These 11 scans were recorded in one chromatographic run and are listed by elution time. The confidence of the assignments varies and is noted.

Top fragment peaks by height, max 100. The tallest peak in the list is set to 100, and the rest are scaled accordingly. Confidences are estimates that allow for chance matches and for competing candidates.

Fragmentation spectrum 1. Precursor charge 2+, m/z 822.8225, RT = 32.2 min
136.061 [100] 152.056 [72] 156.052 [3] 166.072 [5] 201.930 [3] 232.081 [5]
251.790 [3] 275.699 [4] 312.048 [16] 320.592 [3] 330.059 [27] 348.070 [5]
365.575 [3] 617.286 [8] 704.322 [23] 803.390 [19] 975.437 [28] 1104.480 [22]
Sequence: SASS[Phospho]GAEGDVSSEREP
Match confidence: 35%
Also possible: SAS[Phospho]SGAEGDVSSEREP (confidence 30%); S[Phospho]ASSGAEGDVSSEREP (confidence 20%)
Too few site-determining ions to place the modification firmly.
Organism: Homo sapiens
Ion assignments for the leading candidate: y5 = 617.286 | y6 = 704.322 | y7 = 803.390 | y9 = 975.437 | y10 = 1104.480

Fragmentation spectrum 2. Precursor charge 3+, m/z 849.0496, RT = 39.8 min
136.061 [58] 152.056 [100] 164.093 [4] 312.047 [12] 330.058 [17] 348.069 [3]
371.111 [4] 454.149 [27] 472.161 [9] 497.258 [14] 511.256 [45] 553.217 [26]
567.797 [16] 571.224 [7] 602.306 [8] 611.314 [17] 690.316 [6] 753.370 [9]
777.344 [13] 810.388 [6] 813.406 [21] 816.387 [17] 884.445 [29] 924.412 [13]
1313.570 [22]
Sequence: RLLEGEDAHLSSSQFSSGSQS[Phospho]SR
Match confidence: 25%
Also possible: RLLEGEDAHLSSSQFSSGS[Phospho]QSSR (confidence 20%); RLLEGEDAHLSSSQFSSGSQSS[Phospho]R (confidence 20%); RLLEGEDAHLSSSQFSS[Phospho]GSQSSR (confidence 20%)
Too few site-determining ions to place the modification firmly.
Organism: Homo sapiens
Ion assignments for the leading candidate: b7 = 813.406 | b8 = 884.445 | b9^2 = 511.256 | b10^2 = 567.797 | b11^2 = 611.314 | y7-H3PO4 = 690.316 | y8-H3PO4 = 777.344 | y9-H3PO4 = 924.412 | y13-H3PO4 = 1313.570 | b11-H2O^2 = 602.306 | b14-H2O^2 = 753.370 | prec-H3PO4^3 = 816.387

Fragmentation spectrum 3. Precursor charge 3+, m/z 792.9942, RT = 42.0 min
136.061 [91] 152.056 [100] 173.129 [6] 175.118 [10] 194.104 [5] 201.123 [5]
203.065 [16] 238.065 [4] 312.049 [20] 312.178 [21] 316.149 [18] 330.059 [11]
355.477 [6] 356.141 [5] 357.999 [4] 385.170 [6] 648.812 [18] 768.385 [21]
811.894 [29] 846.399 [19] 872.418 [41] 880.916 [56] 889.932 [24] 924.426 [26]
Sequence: SDLS[Phospho]SSSGS[Phospho]LSLSHGSSSLEHR
Match confidence: 25%
Also possible: SDLSSS[Phospho]SGS[Phospho]LSLSHGSSSLEHR (confidence 20%); SDLSS[Phospho]SSGS[Phospho]LSLSHGSSSLEHR (confidence 15%)
Too few site-determining ions to place the modification firmly.
Ion assignments for the leading candidate: y1 = 175.118 | y2 = 312.178 | y8 = 872.418 | y12^2 = 648.812 | b2 = 203.065 | b3 = 316.149 | y15-H3PO4^2 = 768.385 | y16-H3PO4^2 = 811.894 | b4-H3PO4 = 385.170

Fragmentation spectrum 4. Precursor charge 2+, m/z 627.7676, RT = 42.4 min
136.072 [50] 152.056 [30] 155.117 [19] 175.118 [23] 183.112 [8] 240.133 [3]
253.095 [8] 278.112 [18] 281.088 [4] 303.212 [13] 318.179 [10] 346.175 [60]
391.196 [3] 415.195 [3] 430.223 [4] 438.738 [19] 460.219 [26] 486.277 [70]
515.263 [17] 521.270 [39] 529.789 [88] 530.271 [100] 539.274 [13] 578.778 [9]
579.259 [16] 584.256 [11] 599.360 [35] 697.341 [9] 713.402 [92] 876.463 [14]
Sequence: S[Phospho]LYNLGGS[Phospho]KR
Match confidence: 99%
Elemental formula: C47H81N15O21P2 | Mass error: -0.0 ppm | Organism: Homo sapiens
Ion assignments: y1 = 175.118 | y2 = 303.212 | y5 = 584.256 | y6 = 697.341 | b2 = 281.088 | y5-H3PO4 = 486.277 | y6-H3PO4 = 599.360 | y7-H3PO4 = 713.402 | y8-H3PO4 = 876.463 | y8-H3PO4^2 = 438.738 | b2-H3PO4 = 183.112 | b3-H3PO4 = 346.175 | b4-H3PO4 = 460.219 | a2 = 253.095 | prec-H3PO4^2 = 578.778 | YN internal = 278.112 | LYN internal = 391.196

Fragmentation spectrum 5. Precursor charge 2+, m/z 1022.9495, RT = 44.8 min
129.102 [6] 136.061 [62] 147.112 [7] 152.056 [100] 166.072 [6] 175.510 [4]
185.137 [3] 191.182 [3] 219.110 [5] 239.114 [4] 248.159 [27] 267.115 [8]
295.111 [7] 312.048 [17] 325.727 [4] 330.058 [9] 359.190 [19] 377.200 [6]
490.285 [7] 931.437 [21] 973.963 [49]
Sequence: YMLTHQELAS[Phospho]DGEIETK
Match confidence: 85%
Elemental formula: C84H134N21O34PS | Mass error: -0.8 ppm | Organism: Homo sapiens
Ion assignments: y1 = 147.112 | y2 = 248.159 | y3 = 377.200 | y4 = 490.285 | b2 = 295.111 | y1-H2O = 129.102 | y3-H2O = 359.190 | y9-H3PO4 = 931.437 | a2 = 267.115 | prec-H3PO4^2 = 973.963 | TH internal = 239.114

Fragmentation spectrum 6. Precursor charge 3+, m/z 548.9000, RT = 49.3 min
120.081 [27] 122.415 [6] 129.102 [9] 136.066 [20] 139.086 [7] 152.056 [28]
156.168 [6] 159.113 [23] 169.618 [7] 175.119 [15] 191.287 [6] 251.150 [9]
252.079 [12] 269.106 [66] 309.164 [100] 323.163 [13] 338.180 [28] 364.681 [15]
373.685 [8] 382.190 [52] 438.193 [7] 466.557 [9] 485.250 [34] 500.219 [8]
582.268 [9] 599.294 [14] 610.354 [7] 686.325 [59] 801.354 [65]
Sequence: MHLPS[Phospho]PTDSNFYR
Match confidence: 98%
Elemental formula: C69H102N19O24PS | Mass error: -1.3 ppm | Organism: Homo sapiens
Ion assignments: y1 = 175.119 | y2 = 338.180 | y3 = 485.250 | y4 = 599.294 | y5 = 686.325 | y6 = 801.354 | b2 = 269.106 | b3 = 382.190 | y4-NH3 = 582.268 | b6-H3PO4^2 = 323.163 | b7-H3PO4^2 = 373.685 | HL internal = 251.150 | Imm-F = 120.081

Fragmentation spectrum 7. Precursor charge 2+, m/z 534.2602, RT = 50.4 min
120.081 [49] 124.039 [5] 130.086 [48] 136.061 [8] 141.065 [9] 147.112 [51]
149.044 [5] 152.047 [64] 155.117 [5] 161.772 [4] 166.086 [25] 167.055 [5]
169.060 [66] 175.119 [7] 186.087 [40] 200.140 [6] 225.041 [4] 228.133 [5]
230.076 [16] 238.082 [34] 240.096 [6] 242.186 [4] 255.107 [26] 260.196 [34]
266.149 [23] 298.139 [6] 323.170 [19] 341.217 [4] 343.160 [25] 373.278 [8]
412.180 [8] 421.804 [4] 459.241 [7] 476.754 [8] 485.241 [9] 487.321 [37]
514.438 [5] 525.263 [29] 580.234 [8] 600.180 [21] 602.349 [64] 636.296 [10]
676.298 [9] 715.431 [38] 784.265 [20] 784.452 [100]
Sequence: GQS[Phospho]LDNLIK
Match confidence: 99%
Elemental formula: C42H75N12O18P | Mass error: -0.1 ppm | Organism: Homo sapiens
Ion assignments: y1 = 147.112 | y2 = 260.196 | y3 = 373.278 | y4 = 487.321 | y5 = 602.349 | y6 = 715.431 | b2 = 186.087 | y1-NH3 = 130.086 | y2-H2O = 242.186 | y7-H3PO4 = 784.452 | b2-NH3 = 169.060 | b3-H3PO4 = 255.107 | NL-CO internal = 200.140 | NL internal = 228.133 | DN internal = 230.076 | NLI internal = 341.217 | LDN internal = 343.160

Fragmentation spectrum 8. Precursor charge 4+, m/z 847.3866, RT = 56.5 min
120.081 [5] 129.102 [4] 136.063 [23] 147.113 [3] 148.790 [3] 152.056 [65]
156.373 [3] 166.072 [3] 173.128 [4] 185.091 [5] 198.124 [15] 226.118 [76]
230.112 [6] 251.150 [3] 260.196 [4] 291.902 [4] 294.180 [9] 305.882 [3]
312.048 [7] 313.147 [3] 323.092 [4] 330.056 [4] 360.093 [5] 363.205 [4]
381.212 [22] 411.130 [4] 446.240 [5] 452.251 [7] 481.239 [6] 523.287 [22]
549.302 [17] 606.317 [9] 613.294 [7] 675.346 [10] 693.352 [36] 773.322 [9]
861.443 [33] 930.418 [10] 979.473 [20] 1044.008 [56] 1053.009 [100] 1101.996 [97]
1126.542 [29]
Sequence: TQT[Phospho]PPVSPAPQPTEERLPSS[Phospho]PVYEDAASFK
Match confidence: 65%
Also possible: TQT[Phospho]PPVSPAPQPTEERLPS[Phospho]SPVYEDAASFK (confidence 15%); TQT[Phospho]PPVSPAPQPT[Phospho]EERLPSSPVYEDAASFK (confidence 5%)
Too few site-determining ions to place the modification firmly.
Organism: Homo sapiens
Ion assignments for the leading candidate: y1 = 147.113 | y2 = 294.180 | y3 = 381.212 | y4 = 452.251 | y5 = 523.287 | y8 = 930.418 | y10 = 1126.542 | y19^2 = 1101.996 | b2 = 230.112 | b3 = 411.130 | y1-H2O = 129.102 | y3-H2O = 363.205 | y19-H3PO4^2 = 1053.009 | b3-H3PO4 = 313.147 | b6-H3PO4 = 606.317 | b7-H3PO4 = 693.352 | b7-H2O = 773.322 | b9-H3PO4 = 861.443 | SP internal = 185.091 | PQ-CO internal = 198.124 | PQ internal = 226.118 | PPVSPA internal = 549.302 | PTEER internal = 613.294 | Imm-F = 120.081

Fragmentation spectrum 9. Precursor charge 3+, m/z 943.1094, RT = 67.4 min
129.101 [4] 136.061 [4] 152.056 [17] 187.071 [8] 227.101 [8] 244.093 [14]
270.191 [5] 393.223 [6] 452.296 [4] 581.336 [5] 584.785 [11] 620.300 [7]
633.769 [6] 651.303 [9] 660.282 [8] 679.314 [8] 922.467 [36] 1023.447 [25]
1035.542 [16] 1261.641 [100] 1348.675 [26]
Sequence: RLS[Phospho]LESEGAGEGAAASPELSALEEAFR
Match confidence: 90%
Elemental formula: C116H188N33O47P | Mass error: -0.3 ppm | Organism: Homo sapiens
Ion assignments: y3 = 393.223 | y5 = 651.303 | y8 = 922.467 | y9 = 1035.542 | y11 = 1261.641 | y12 = 1348.675 | b2 = 270.191 | b5 = 679.314 | b9 = 1023.447 | b12^2 = 633.769 | b4-H3PO4 = 452.296 | b5-H3PO4 = 581.336 | b12-H3PO4^2 = 584.785 | b13-H3PO4^2 = 620.300 | b13-H2O^2 = 660.282 | EG internal = 187.071 | PE internal = 227.101 | GEG internal = 244.093

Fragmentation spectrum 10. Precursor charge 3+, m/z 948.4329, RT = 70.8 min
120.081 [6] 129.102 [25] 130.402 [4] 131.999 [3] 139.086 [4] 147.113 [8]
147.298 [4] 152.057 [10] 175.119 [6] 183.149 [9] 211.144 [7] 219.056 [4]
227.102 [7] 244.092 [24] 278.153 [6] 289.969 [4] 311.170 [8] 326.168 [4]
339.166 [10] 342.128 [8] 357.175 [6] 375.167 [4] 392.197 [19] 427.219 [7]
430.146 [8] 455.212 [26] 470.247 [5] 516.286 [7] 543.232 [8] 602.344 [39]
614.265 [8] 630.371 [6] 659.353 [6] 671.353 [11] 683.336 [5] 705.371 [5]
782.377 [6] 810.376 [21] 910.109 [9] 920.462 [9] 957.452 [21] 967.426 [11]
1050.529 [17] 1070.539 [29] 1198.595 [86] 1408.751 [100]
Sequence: [Gln->pyro-Glu]-QTELFAHFIQPSAQKS[Phospho]PTS[Phospho]PLNMK
Match confidence: 80%
Also possible: [Gln->pyro-Glu]-QTELFAHFIQPS[Phospho]AQKSPTS[Phospho]PLNMK (confidence 15%)
Too few site-determining ions to place the modification firmly.
Organism: Homo sapiens
Ion assignments for the leading candidate: y1 = 147.113 | y2 = 278.153 | y3 = 392.197 | y5 = 602.344 | y8 = 967.426 | b3 = 342.128 | b4 = 455.212 | b7 = 810.376 | b8 = 957.452 | b9 = 1070.539 | b10 = 1198.595 | y1-H2O = 129.102 | y3-NH3 = 375.167 | y6-H3PO4 = 671.353 | b12-NH3^2 = 683.336 | b14-H2O^2 = 782.377 | a4 = 427.219 | PL-CO internal = 183.149 | PL internal = 211.144 | Imm-F = 120.081

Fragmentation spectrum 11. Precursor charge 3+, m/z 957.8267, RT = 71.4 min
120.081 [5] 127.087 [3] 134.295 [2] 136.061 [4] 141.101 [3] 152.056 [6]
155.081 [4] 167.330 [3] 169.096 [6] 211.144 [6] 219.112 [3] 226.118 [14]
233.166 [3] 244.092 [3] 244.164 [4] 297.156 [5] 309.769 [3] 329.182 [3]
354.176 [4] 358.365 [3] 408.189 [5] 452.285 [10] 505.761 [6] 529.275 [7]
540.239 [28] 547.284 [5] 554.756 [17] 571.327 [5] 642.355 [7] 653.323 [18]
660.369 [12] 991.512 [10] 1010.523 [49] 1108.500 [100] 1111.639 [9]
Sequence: LFAGSLAPLLQPGAAGGEIPAVQASSGS[Phospho]PK
Match confidence: 40%
Also possible: LFAGSLAPLLQPGAAGGEIPAVQASS[Phospho]GSPK (confidence 10%); LFAGSLAPLLQPGAAGGEIPAVQAS[Phospho]SGSPK (confidence 10%)
Too few site-determining ions to place the modification firmly.
Ion assignments for the leading candidate: y2 = 244.164 | y11 = 1108.500 | y11^2 = 554.756 | b7 = 660.369 | b11 = 1111.639 | y11-H3PO4 = 1010.523 | y11-H3PO4^2 = 505.761 | b6-H2O = 571.327 | b7-H2O = 642.355 | a2 = 233.166 | PG-CO internal = 127.087 | AP-CO internal = 141.101 | PG internal = 155.081 | AP internal = 169.096 | PL internal = 211.144 | FA internal = 219.112 | QP internal = 226.118 | GGE internal = 244.092 | PGAA internal = 297.156 | AGSL internal = 329.182 | QPGA internal = 354.176 | PLLQ internal = 452.285 | Imm-F = 120.081

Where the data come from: The sample analysed here came from Homo sapiens. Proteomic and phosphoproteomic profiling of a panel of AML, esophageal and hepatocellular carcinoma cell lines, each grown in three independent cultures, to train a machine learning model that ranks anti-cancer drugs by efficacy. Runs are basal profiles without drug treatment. Experimental condition: material: cancer cell line. The peptides come from proteins digested with trypsin. Mass spectrometer used: Q Exactive Plus.